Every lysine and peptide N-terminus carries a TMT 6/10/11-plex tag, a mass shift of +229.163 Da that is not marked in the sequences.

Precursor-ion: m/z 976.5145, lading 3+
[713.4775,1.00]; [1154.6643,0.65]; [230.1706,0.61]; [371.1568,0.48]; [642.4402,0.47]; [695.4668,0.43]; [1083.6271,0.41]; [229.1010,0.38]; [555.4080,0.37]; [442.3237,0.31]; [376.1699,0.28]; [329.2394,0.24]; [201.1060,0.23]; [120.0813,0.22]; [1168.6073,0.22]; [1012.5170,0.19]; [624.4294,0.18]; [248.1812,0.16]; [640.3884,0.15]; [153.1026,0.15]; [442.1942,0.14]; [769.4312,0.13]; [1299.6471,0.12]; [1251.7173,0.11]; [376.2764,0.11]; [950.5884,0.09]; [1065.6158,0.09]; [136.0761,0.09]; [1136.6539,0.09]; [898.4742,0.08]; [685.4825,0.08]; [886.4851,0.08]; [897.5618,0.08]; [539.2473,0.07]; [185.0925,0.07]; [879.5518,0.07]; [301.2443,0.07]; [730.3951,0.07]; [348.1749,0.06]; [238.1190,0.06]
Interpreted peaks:
- 713.48: b5
- 1154.66: b10
- 230.17: intact tag
- 371.16: internal PSAD
- 642.44: b4
- 695.47: b5-18
- 1083.63: b9
- 229.10: internal PM
- 555.41: b3
- 442.32: b2
- 376.17: internal PMF
- 329.24: b1
- 201.11: internal PM-28
- 120.08: imm(F)
- 1168.61: y8
- 1012.52: y6
- 624.43: b4-18
- 640.39: y3
- 442.19: internal PSADA
- 769.43: y4
- 1299.65: y9
- 1251.72: b11
- 950.59: b8-18
- 1065.62: b9-18
- 136.08: imm(Y)
- 1136.65: b10-18
- 898.47: y5
- 685.48: a5
- 897.56: b7
- 539.25: internal PSADAP
- 185.09: internal PS
- 879.55: b7-18
- 301.24: a1
- 730.40: internal NEEK
Peptide: VIISAPSADAPMFVMGVNEEKYT (high)
PTMs: only the fixed ones | Elemental formula: C126[13C]8H213N27[15N]2O39S2 | Observed mass: 2926.522 Da | Peptide ends: one end was not made by the enzyme | Residues the ladder does not order: P6-S7, A8-D9, M12-V14, G16-V17, K21-T23

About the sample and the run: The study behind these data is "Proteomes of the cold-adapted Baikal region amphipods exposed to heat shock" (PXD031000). The sample: organism: Eulimnogammarus verrucosus; material: whole body; mixed conditions: heat shock (24.6 °C, 24 h), control 6 °C before and after exposition, pooled reference. Proteins were cut into peptides with trypsin. Note that the instrument was Q Exactive. These are deconvoluted peaks, so an ion of higher charge, the precursor included, can appear at its 1+ m/z.